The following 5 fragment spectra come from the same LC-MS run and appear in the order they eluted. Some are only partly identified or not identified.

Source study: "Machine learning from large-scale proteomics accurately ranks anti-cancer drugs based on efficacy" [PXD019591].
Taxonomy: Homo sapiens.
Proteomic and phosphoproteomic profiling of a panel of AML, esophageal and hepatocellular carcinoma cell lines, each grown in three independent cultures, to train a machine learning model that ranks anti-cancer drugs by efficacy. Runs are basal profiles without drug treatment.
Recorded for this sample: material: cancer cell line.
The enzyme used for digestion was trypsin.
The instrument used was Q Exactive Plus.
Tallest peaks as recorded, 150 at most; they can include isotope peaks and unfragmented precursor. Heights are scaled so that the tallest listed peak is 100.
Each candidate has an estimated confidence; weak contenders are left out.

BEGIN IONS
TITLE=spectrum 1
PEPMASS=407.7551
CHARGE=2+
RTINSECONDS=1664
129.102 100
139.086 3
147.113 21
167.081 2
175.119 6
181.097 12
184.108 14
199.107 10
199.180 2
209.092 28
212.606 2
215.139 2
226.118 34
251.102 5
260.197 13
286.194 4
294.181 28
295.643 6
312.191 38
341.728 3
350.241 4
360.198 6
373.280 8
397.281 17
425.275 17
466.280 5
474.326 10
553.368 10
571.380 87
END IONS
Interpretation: unknown
Observed mass: 813.496 Da

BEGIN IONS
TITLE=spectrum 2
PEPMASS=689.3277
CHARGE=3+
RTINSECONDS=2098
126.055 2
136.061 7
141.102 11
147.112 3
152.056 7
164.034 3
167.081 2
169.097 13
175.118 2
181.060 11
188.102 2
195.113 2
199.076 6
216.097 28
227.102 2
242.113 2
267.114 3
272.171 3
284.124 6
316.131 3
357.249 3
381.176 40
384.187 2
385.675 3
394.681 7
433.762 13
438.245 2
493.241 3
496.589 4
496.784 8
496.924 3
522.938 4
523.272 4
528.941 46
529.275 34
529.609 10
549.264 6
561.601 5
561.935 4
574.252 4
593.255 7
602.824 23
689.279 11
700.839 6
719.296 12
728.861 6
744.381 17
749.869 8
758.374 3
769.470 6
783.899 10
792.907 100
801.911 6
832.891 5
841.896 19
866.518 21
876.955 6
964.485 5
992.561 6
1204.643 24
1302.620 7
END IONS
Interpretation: SQPAPPADPDGS(+79.97)PGGAARPIK, probable
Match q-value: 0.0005 | Protein's organism: Homo sapiens | Observed mass: 2064.961 Da
Annotated peaks: internal-PA-28 141.102 | y1 147.112 | internal-PA 169.097 | a2 188.102 | internal-PP 195.113 | b2 216.097 | internal-PAD 284.124 | y3 357.249 | internal-PPAD 381.176 | b4 384.187 | y9(2+) 433.762 | y11-98(2+) 496.784 | internal-PAPPAD 549.264 | internal-PPADPD 593.255 | y13-98(2+) 602.824 | y16-98(2+) 744.381 | y8 769.470 | y17-98(2+) 792.907 | y17-18(2+) 832.891 | y17(2+) 841.896 | y9 866.518 | y19-98(2+) 876.955 | y11-98 992.561 | y13-98 1204.643 | y13 1302.620

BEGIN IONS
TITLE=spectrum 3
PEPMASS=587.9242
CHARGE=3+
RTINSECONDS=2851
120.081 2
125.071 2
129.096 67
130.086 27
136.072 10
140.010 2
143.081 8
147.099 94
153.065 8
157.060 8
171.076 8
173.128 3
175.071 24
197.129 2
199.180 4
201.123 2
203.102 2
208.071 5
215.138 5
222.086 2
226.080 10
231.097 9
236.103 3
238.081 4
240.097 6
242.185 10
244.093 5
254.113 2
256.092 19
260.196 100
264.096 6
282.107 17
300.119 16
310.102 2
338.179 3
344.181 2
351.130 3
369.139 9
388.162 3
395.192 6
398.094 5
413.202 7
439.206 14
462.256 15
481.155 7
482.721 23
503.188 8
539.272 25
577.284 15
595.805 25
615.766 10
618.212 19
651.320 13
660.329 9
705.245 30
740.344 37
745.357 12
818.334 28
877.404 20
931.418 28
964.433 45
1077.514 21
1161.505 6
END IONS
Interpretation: SSS(+79.97)TELLSHYDSDIK, favoured; SSST(+79.97)ELLSHYDSDIK, outside chance
The peaks do not settle the modification site.
Protein's organism: Homo sapiens | Observed mass: 1760.751 Da
Annotated peaks (first sequence): y1-17 130.086 | b2-18 157.060 | internal-LS-28 173.128 | b2 175.071 | internal-LS 201.123 | internal-TE-28 203.102 | internal-TE 231.097 | y2-18 242.185 | b3-98 244.093 | y2 260.196 | internal-LSH 338.179 | internal-TEL 344.181 | internal-SHY 388.162 | internal-S(+79.97)TE 398.094 | y7(2+) 439.206 | y4 462.256 | internal-YDSD 481.155 | y8(2+) 482.721 | internal-SHYD 503.188 | y5 577.284 | y10(2+) 595.805 | y11-18(2+) 651.320 | y11(2+) 660.329 | y6 740.344 | y13-98(2+) 745.357 | y7 877.404 | y8 964.433 | y9 1077.514

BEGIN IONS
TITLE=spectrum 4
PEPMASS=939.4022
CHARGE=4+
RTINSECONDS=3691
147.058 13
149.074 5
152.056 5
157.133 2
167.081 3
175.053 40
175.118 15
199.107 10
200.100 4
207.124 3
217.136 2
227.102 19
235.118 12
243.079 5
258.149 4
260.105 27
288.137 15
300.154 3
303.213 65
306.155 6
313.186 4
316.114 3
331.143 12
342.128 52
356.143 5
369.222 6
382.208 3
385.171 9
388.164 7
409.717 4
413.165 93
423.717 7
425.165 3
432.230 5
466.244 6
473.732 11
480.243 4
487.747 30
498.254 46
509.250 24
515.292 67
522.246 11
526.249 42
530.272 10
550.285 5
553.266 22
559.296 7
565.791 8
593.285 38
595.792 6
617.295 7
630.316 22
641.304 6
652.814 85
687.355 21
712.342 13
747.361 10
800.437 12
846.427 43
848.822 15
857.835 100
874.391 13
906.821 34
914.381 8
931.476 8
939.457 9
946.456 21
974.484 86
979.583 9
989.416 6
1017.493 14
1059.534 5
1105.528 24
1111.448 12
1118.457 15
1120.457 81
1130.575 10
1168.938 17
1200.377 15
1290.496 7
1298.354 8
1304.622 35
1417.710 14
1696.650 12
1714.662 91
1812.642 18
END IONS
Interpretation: not identified
Observed mass: 3753.580 Da

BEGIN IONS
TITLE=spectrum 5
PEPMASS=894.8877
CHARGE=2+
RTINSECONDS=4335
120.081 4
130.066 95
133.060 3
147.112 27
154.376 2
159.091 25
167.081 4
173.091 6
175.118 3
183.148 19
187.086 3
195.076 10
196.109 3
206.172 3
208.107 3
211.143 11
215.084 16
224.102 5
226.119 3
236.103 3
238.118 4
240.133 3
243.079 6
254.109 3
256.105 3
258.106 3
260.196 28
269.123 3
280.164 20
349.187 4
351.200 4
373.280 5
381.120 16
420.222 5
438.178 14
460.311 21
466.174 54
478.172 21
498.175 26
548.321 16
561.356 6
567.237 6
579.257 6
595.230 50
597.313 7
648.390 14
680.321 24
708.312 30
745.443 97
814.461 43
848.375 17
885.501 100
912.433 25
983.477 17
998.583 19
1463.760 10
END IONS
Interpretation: unknown
Observed mass: 1787.761 Da